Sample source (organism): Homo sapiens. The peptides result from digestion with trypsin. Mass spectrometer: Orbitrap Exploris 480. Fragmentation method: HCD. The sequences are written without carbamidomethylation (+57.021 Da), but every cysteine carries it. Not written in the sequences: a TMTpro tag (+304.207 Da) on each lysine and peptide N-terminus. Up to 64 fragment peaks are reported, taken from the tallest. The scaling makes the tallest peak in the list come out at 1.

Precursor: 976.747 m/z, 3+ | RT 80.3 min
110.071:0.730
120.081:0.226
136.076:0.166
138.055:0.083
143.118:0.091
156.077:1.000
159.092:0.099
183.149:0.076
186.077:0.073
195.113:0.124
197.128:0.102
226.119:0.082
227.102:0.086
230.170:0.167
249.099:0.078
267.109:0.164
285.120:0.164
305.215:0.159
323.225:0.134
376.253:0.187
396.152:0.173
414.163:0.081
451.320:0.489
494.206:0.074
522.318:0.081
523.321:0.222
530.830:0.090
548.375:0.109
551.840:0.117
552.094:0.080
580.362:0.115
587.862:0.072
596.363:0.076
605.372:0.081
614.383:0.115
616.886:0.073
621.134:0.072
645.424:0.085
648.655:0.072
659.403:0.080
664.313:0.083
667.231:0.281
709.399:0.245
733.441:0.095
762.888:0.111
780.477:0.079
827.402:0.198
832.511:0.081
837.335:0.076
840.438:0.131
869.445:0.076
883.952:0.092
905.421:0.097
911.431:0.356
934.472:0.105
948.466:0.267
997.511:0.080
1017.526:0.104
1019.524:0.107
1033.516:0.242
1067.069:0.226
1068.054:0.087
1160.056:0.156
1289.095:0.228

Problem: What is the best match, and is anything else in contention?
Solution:
1. AFWMAIGGDRDEIEGLS(+79.97)S(+79.97)DEEH, probability 99%

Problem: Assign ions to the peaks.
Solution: 156.077 [y1+], 110.071 [immonium H], 948.466 [b14++], 709.399 [b3+], 1033.516 [b16++], 120.081 [immonium F], 523.321 [b2+], 827.402 [b12++], 376.253 [b1+], 396.152 [y3-H2O+], 267.109 [y2-H2O+], 285.120 [y2+], 305.215 [tag ion], 840.438 [b4+], 762.888 [b11++], 159.092 [immonium W], 883.952 [b13++], 414.163 [y3+]

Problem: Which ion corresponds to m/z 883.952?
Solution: That peak, m/z 883.952, is b13++: the first 13 residues (AFWMAIGGDRDEI), charge 2+.

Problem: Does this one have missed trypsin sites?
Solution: 1 (after R10).